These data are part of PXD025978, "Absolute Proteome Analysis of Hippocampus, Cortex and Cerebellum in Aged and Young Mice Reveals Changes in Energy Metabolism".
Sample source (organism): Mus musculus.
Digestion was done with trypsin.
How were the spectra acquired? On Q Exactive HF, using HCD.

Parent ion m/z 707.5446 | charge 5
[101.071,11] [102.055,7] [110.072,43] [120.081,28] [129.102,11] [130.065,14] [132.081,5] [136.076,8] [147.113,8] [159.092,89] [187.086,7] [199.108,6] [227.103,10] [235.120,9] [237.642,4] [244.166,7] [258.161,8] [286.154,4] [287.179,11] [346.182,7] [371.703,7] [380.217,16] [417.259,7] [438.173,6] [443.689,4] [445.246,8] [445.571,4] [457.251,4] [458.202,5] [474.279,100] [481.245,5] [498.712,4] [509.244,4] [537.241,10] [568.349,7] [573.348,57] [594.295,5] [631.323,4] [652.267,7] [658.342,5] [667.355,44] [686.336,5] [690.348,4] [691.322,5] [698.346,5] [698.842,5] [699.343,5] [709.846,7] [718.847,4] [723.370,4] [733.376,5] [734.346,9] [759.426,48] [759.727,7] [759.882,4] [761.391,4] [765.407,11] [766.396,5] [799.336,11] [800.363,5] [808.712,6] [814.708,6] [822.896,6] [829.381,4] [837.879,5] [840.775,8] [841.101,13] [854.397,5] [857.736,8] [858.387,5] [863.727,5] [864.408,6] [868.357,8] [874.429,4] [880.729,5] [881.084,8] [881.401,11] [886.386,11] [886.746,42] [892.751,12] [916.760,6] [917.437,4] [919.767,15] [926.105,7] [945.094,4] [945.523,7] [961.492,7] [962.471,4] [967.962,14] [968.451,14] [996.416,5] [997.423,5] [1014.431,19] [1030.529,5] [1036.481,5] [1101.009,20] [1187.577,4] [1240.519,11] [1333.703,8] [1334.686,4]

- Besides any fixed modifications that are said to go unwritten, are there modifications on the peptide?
  No, none to report.

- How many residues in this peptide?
  It has 32 residues.

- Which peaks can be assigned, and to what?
  147.113 is y1+ | 417.259 is y4+ | 474.279 is y5+ | 237.642 is y5++ | 573.348 is y6+ | 287.179 is y6++ | 759.426 is y7+ | 380.217 is y7++ | 945.523 is y9+ | 1333.703 is y13+ | 667.355 is y13++ | 445.246 is y13+++ | 1030.529 is y19++ | 765.407 is y21+++ | 840.775 is y23+++ | 961.492 is y26+++ | 438.173 is b4+ | 537.241 is b5+ | 652.267 is b6+ | 799.336 is b7+ | 886.386 is b8+ | 443.689 is b8++ | 1014.431 is b9+ | 1240.519 is b11+ | 837.879 is b15++ | 967.962 is b17++ | 1036.481 is b18++ | 691.322 is b18+++ | 1101.009 is b19++ | 734.346 is b19+++ | 814.708 is b22+++ | 863.727 is b23+++ | 892.751 is b24+++ | 129.102 is y1-H2O+ | 457.251 is y5-NH3+ | 371.703 is y7-NH3++ | 658.342 is y13-H2O++ | 723.370 is y14-NH3++ | 868.357 is b8-H2O+ | 996.416 is b9-H2O+ | 498.712 is b9-H2O++ | 829.381 is b15-NH3++ | 509.244 is a5+ | 199.108 is int PE-CO | 227.103 is int PE | 235.120 is int PH | 258.161 is int VW-CO | 286.154 is int VW | 101.071 is Q immonium | 102.055 is E immonium | 110.072 is H immonium | 120.081 is F immonium | 159.092 is W immonium | 997.423 is b9-H2O+ isotope

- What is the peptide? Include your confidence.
  GQDHVDFSQPEPHTVLFHEPGSFSVWVGGRGK (secure)

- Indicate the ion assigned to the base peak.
  The ion observed at m/z 474.279 is y5+. It represents the last 5 residues (GGRGK), charge 1+.